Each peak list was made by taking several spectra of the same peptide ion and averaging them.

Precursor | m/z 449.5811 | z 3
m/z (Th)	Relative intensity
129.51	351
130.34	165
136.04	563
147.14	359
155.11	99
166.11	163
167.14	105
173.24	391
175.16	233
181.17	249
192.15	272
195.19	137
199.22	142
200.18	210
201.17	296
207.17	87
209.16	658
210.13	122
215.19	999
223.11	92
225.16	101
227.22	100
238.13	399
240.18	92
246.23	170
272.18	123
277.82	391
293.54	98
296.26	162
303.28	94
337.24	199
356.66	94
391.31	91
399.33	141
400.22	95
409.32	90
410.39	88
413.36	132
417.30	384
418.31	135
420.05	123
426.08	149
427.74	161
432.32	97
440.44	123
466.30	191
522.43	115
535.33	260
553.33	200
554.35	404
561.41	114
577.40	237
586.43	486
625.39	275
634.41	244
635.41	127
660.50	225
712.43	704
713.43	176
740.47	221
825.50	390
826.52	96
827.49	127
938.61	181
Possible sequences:
- AHSLLLSAHNQR (99%)
PTMs: none
Intensity explained: 35%
Bonds covered: 10 of 11
Explained peaks: 175.16 = y1+, 181.17 = a2+, 209.16 = b2+, 277.82 = y4++, 296.26 = b3+, 303.28 = y2+, 356.66 = y6++, 391.31 = b4-H2O+, 409.32 = b4+, 413.36 = y7++, 417.30 = y3+, 418.31 = y3+ isotope, 522.43 = b5+, 554.35 = y4+, 625.39 = y5+, 712.43 = y6+, 713.43 = y6+ isotope, 825.50 = y7+, 826.52 = y7+ isotope, 938.61 = y8+

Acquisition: Source species: Zea mays. Fragmentation type: HCD. Fragment tolerance: 0.5 m/z.